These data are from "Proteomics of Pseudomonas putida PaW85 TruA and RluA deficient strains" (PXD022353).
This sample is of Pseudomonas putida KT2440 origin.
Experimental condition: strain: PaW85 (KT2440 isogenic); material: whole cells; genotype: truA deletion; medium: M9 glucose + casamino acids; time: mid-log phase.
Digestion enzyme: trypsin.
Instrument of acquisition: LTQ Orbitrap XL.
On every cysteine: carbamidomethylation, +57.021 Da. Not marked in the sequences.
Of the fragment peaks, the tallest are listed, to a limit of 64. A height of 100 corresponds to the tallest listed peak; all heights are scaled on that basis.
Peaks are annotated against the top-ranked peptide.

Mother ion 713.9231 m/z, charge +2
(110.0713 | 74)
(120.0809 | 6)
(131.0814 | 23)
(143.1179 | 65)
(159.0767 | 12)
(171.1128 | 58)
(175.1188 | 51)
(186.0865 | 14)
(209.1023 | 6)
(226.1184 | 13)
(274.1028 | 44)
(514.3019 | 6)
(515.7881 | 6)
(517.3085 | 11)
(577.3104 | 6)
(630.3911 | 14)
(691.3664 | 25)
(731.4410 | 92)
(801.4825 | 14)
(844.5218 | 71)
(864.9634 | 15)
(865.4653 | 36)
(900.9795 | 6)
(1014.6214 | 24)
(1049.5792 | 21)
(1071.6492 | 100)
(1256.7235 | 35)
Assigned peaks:
ion	m/z
y1 +R	175.1188
y4 +QTL	517.3085
y5 +L	630.3911
y6 +T	731.4410
y7 +L	844.5218
y9 +GL	1014.6214
y10 +G	1071.6492
y12 +GQ	1256.7235
b2 +AV	171.1128
a2	143.1179
int. GQ	186.0865
Assignment: AVGQGGLLTLQTLR
Confidence: 99%
Formula: C62H111N19O19; Error: +0.9 ppm; Backbone bonds with an ion: 8 of 13; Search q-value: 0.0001; From protein: AsmA domain-containing protein (PP_0287, Q88R47); Protein positions: 481-494; Taxon: Pseudomonas putida; Precursor neutral mass: 1425.832 Da; Stretches of unproven order: A1-V2, G3-Q4, G6-L7, Q11-L13